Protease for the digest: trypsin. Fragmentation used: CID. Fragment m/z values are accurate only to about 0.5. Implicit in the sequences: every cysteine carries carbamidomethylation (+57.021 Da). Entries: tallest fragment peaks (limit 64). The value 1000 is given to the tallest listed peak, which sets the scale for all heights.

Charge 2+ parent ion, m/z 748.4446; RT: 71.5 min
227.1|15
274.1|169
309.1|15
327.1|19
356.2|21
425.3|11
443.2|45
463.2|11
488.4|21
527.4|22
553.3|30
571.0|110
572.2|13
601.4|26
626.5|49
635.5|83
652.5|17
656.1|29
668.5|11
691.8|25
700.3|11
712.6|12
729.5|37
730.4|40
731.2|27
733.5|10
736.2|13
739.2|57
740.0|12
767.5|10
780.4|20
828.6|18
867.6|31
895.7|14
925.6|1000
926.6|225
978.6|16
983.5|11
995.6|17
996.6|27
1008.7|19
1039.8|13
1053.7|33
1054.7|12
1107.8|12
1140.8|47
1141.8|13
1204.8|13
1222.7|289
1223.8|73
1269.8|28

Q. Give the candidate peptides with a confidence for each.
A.
1) LLESKPVQIVDVR 0.99

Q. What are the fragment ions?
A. y2 at 274.1, b3 at 356.2, b4 at 443.2, y4 at 488.4, y9++ at 527.4, b5-H2O at 553.3, y10++ at 571.0, y5 at 601.4, y11-H2O++ at 626.5, y11++ at 635.5, y12++ at 691.8, y6 at 729.5, a8 at 867.6, y8 at 925.6, y8 isotope at 926.6, y9 at 1053.7, y9 isotope at 1054.7, y10 at 1140.8, y10 isotope at 1141.8, b11 at 1222.7, b11 isotope at 1223.8, y11 at 1269.8